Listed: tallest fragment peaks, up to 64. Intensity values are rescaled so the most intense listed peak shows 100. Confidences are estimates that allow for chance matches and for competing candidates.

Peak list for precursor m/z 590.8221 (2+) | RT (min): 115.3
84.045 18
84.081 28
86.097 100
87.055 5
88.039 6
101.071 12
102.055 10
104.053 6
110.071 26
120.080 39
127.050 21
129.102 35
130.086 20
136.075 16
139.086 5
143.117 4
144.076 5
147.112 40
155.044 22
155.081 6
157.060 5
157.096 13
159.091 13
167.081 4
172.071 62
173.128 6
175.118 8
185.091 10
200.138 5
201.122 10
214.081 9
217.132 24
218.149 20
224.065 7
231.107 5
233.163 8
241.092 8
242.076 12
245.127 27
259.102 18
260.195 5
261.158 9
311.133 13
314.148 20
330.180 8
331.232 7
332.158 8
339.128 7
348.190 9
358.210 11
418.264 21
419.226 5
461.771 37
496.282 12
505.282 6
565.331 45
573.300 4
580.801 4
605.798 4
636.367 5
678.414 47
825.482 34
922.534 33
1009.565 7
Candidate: GNSPFIFSLAK (prob. 99%)
Modified residues: none
Elemental formula: C56H85N13O15
Mass error: +0.7 ppm
Matched intensity: 80%
Backbone bonds with an ion: 9 of 10
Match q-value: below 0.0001
Ions assigned: immonium L/I 86.097; b(2) 172.071; y(6) 678.414; y(5) 565.331; y(1) 147.112; immonium F 120.080; y(8)^2 461.771; y(1)-18 129.102; y(7) 825.482; y(8) 922.534; immonium K-17 84.081; internal PF 245.127; internal PF-28 217.132; b(2)-17 155.044; y(4) 418.264; y(2) 218.149; y(1)-17 130.086; internal SPF-18 314.148; b(3) 259.102; internal SP-28 157.096; y(9)-18^2 496.282; b(3)-17 242.076; internal PFI 358.210; internal SP 185.091; y(2)-17 201.122; internal IFS 348.190; internal FI 261.158; internal FI-28 233.163; b(3)-18 241.092; internal IFS-18 330.180; internal SPF 332.158; y(3) 331.232; b(4)-17 339.128; y(9) 1009.565; y(9)^2 505.282; immonium N 87.055; a(2) 144.076; internal FSLA 419.226; y(2)-18 200.138; a(3) 231.107; internal SP-18 167.081

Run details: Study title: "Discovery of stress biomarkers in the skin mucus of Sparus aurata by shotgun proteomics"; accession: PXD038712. The sample is from Sparus aurata. Sample conditions: material: skin mucus; treatment: hypoxia. The digestion used trypsin. The data come from Q Exactive.